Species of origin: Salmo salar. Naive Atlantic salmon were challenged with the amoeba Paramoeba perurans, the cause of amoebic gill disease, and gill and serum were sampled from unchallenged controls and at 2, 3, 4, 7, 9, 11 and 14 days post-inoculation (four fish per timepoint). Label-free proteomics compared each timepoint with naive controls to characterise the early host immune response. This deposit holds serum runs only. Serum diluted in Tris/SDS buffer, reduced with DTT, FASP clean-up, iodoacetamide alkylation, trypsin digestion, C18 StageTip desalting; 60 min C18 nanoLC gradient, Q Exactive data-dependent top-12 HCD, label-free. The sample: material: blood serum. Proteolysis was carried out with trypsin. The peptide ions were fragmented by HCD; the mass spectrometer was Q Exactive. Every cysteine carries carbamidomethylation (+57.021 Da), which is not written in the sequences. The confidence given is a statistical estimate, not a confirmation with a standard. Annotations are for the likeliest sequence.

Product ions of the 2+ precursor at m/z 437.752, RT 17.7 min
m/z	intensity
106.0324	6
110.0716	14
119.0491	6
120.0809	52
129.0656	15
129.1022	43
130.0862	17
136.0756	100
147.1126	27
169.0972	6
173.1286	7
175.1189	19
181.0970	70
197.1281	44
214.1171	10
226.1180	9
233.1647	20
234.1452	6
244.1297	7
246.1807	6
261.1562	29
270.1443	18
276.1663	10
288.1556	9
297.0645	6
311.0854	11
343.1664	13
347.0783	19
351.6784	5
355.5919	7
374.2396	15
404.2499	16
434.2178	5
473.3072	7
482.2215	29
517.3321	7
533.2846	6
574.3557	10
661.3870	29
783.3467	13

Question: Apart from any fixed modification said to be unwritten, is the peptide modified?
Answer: Modifications to report: none.

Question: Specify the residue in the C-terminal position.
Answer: K (lysine).

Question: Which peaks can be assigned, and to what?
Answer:
y1-H2O: 129.1022
y6: 661.3870
y2: 261.1562
y1: 147.1126
internal VST-H2O: 270.1443
y1-NH3: 130.0862
y3: 374.2396
y5: 574.3557
b3: 214.1171
internal VST: 288.1556
y4: 473.3072
y2-NH3: 244.1297

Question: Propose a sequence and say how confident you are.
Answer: GGVSTVLNK - 0.99